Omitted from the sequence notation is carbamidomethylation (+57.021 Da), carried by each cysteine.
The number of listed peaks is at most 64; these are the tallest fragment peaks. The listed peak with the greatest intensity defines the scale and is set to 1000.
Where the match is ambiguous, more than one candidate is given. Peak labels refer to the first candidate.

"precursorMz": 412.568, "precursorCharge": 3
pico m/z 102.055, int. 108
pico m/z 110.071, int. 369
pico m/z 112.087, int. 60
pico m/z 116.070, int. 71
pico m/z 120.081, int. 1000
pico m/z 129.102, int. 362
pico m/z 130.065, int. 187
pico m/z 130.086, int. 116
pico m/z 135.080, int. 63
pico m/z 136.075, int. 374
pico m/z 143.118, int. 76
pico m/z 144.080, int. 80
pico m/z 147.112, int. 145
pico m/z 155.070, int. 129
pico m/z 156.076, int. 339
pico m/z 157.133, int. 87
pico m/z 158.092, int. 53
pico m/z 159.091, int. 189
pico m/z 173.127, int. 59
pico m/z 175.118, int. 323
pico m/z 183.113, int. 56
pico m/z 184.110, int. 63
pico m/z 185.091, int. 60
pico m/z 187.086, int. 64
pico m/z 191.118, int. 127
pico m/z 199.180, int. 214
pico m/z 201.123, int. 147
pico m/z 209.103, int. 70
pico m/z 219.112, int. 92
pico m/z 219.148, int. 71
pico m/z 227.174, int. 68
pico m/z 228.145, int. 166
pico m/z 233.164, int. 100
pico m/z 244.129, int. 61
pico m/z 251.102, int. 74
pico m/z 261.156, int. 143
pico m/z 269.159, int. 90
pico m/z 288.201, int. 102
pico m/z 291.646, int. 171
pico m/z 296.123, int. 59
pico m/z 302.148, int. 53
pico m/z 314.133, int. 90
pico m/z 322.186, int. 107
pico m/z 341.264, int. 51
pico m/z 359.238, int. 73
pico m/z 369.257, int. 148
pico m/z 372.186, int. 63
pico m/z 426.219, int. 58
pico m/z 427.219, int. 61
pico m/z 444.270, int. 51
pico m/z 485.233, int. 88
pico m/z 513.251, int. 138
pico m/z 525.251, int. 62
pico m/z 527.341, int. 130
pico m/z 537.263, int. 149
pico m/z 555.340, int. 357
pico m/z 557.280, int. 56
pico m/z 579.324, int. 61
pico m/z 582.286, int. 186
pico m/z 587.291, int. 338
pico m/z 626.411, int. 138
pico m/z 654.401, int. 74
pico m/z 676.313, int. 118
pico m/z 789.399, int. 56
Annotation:
156.08,y1
269.16,y2
485.23,y4
582.29,y5
291.65,y5²⁺
369.26,b3
555.34,b4
654.40,b5
341.26,a3
527.34,a4
626.41,a5
296.12,internal PSE-H2O
314.13,internal PSE
427.22,internal PSEL
102.06,immonium E
110.07,immonium H
112.09,immonium R-NH3
159.09,immonium W
Best candidate: RLVWVPSELH - 99%
Modified residues: none; Monoisotopic mass: 1234.6822 Da; Backbone bonds with an ion: 6 of 9; From protein: Myosin-14 (MYH14, Q7Z406); Observed mass: 1234.682 Da; Peptide ends: one end was not made by the enzyme; Order not fixed by the main ion series: R1-V3, S7-E8

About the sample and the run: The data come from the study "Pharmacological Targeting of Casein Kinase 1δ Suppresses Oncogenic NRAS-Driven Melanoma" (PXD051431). This one is from Homo sapiens. Experimental condition: material: cells; treatment: bait: FLAG-S-USP46; extract: tandem affinity purification (anti-FLAG then S-protein). Peptides were produced with trypsin as the protease. Fragmentation: HCD; instrument: Q Exactive.